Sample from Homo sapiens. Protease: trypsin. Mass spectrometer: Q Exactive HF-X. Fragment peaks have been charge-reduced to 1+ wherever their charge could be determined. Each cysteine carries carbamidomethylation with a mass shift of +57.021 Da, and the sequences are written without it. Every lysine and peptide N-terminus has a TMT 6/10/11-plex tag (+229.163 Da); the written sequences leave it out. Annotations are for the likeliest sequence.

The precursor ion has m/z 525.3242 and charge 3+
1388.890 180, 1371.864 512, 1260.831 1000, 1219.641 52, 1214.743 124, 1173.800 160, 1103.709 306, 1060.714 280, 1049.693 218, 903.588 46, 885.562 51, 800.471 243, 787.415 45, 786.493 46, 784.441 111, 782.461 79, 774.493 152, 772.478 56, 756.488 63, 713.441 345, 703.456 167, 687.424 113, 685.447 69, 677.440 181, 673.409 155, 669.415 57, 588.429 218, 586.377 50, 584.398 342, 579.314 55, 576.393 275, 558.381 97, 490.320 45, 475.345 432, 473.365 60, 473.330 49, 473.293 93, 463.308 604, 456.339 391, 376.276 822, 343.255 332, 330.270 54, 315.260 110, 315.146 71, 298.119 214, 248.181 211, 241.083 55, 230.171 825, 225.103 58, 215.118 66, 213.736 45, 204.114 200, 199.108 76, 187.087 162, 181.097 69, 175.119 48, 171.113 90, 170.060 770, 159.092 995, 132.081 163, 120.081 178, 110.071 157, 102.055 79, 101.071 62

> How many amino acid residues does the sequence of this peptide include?
It has 10 residues.

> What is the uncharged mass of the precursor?
By the relation M = (m/z − 1.00728) × 3, M is 1572.951 Da.

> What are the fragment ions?
immonium Q (101.071), immonium E (102.055), tag ion (230.171), a1 (315.260), b1 (343.255), y1 (376.276), b2 (456.339), y2 (463.308), y3-H2O (558.381), y3 (576.393), b3 (584.398), y4 (677.440), a4 (685.447), b4 (713.441), y5-H2O (756.488), a5 (772.478), y5 (774.493), b5-H2O (782.461), b5 (800.471)

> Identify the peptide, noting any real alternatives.
LIQESPTLSK
Probability: 99%

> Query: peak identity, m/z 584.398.
That peak, m/z 584.398, is b3: the first 3 residues (LIQ), charge 1+.

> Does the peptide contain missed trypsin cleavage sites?
Zero.

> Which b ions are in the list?
b1, b2, b3, b4 and b5.

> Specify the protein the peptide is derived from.
Lysophospholipid acyltransferase 5 (LPCAT3, Q6P1A2), residues 400 to 409.